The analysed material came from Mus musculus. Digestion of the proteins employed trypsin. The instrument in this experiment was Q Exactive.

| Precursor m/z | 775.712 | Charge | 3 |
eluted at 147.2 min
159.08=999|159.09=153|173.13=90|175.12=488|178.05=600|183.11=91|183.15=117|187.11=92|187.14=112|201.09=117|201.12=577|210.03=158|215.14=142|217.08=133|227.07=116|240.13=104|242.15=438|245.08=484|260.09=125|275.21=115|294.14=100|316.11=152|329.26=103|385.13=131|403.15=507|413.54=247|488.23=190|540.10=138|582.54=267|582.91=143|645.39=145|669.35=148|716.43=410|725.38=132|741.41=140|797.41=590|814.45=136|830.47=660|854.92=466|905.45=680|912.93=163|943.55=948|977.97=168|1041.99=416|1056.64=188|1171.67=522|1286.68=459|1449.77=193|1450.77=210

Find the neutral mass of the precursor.
Neutral mass = 3 × (m/z − 1.00728) = 2324.114 Da.

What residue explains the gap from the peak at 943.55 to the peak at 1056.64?
The spacing of 113.09 matches leucine or isoleucine (L/I), whose residue mass is 113.08.

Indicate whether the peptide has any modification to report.
No.

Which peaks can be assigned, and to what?
y2	275.21
y5	645.39
y6	716.43
y7	830.47
y8	943.55
y9	1056.64
y10	1171.67
y11	1286.68
y12	1449.77
y12++	725.38
y14++	797.41
y15++	854.92
y16++	905.45
b2	159.08
b4	403.15
b4-H2O	385.13
int. LT-CO	187.14
int. AE	201.09
int. LT	215.14
int. TD	217.08
int. ED-H2O	227.07
int. QL	242.15
int. ED	245.08
int. DGS	260.09
int. AED	316.11
y12 13C	1450.77

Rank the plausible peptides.
SAEDLTDGSYDDILNAEQLKK (good)

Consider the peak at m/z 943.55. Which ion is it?
m/z 943.55 is assigned as y8, that is, the last 8 residues (LNAEQLKK), charge 1+.